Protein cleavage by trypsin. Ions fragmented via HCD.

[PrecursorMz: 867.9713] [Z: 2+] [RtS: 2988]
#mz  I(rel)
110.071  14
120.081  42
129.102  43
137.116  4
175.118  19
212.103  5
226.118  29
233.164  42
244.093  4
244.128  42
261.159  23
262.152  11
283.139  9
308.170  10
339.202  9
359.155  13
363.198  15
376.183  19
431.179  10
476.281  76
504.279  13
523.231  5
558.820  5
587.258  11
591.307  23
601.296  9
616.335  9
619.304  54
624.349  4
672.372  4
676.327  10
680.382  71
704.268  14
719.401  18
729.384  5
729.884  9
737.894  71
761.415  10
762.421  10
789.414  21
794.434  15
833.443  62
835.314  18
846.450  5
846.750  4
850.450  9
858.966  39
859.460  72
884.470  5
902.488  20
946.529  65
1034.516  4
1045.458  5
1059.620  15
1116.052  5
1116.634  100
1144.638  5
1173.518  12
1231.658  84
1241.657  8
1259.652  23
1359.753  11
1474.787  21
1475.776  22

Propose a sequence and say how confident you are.
FLDKDGLINKDLTSR
Confidence: almost certain

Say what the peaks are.
175.118 [y1] | 262.152 [y2] | 363.198 [y3] | 476.281 [y4] | 591.307 [y5] | 719.401 [y6] | 833.443 [y7] | 946.529 [y8] | 1059.620 [y9] | 1116.634 [y10] | 558.820 [y10^2+] | 1231.658 [y11] | 616.335 [y11^2+] | 1359.753 [y12] | 680.382 [y12^2+] | 1474.787 [y13] | 737.894 [y13^2+] | 794.434 [y14^2+] | 261.159 [b2] | 376.183 [b3] | 504.279 [b4] | 619.304 [b5] | 676.327 [b6] | 789.414 [b7] | 902.488 [b8] | 1144.638 [b10] | 1259.652 [b11] | 729.384 [y13-NH3^2+] | 601.296 [b5-H2O] | 1241.657 [b11-H2O] | 233.164 [a2] | 761.415 [a7] | 858.966 [precursor-H2O^2+] | 859.460 [precursor-NH3^2+] | 244.128 [int(DK)] | 359.155 [int(DKD)] | 120.081 [imm(F)] | 729.884 [y13-NH3^2+ iso1]

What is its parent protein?
Cytochrome P450 1B1 (CYP1B1, Q16678), residues 445 to 459.

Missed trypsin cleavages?
2 missed, following K4 and K10.